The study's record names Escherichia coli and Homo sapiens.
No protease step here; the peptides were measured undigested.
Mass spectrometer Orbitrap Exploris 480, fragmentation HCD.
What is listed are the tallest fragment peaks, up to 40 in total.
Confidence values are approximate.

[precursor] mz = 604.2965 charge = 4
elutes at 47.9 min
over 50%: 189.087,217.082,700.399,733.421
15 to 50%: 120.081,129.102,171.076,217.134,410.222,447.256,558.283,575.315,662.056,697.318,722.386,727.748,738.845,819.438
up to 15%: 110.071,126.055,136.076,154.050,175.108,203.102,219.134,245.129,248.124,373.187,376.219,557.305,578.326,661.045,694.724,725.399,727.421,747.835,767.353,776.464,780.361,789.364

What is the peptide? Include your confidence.
TTSKGIHFQDYDTTPFQAKTQ
Probability correct: 99%

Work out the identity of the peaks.
  248.124 y2
  376.219 y3
  447.256 y4
  575.315 y5
  722.386 y6
  819.438 y7
  410.222 y7++
  203.102 b2
  725.399 b7
  558.283 b10++
  697.318 b12++
  557.305 y5-H2O
  738.845 b13-H2O++
  789.364 b14-H2O++
  175.108 a2
  373.187 internal PFQ
  110.071 Imm-H
  120.081 Imm-F
  136.076 Imm-Y

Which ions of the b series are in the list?
b2, b7, b10 and b12.

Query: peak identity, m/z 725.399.
The ion at m/z 725.399 is b7, corresponding to the first 7 residues (TTSKGIH), charge 1+.

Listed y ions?
y2, y3, y4, y5, y6 and y7.

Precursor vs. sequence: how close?
Calc. m/z 604.2960, error +0.8 ppm.